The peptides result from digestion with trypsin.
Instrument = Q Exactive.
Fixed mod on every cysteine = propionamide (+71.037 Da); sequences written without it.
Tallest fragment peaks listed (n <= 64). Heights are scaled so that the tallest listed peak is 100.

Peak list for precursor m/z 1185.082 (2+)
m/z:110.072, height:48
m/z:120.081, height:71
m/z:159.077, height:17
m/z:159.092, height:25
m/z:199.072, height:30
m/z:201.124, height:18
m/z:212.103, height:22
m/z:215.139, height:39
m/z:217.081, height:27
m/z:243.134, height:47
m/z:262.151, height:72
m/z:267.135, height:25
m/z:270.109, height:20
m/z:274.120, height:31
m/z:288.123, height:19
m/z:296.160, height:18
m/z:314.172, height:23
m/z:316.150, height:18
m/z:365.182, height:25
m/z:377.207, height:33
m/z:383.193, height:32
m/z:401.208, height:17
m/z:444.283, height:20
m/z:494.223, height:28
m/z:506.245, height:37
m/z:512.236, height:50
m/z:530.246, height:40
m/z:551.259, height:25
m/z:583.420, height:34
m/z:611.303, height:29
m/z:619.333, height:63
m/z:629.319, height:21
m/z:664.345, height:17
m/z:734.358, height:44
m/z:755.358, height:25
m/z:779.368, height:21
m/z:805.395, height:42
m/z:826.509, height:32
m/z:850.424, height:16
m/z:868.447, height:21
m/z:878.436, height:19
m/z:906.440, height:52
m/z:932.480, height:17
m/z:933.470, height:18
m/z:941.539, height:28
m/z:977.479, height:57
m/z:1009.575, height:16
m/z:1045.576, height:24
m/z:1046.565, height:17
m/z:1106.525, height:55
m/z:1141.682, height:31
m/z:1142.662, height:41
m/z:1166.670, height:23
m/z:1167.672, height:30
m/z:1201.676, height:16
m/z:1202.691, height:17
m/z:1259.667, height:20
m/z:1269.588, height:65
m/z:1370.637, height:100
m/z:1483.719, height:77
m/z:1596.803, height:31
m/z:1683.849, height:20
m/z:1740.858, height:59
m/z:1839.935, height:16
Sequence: ELASEVGSLLTYEATADLETEK
Assignment confidence: 99%
Next best: nothing close
Modifications: none | Molecular formula: C102H165N23O41 | Monoisotopic mass: 2368.1533 Da | Intensity explained: 59% | Residues whose order the peaks leave open: E1-L2, T20-K22
Assigned peaks:
- y12, 1370.637
- y13, 1483.719
- y11, 1269.588
- y5, 619.333
- y16, 1740.858
- y9, 977.479
- y10, 1106.525
- y8, 906.440
- b5-H2O, 512.236
- b2, 243.134
- y6, 734.358
- y7, 805.395
- b5, 530.246
- a2, 215.139
- y4, 506.245
- y3, 377.207
- b4-H2O, 383.193
- y14, 1596.803
- internal SE-H2O, 199.072
- b6-H2O, 611.303
- internal SE, 217.081
- b8-H2O, 755.358
- b3, 314.172
- b6, 629.319
- b9-H2O, 868.447
- y15, 1683.849
- internal SEV, 316.150
- b3-H2O, 296.160
- internal SL, 201.124
- b4, 401.208
- internal AS, 159.077
- y17, 1839.935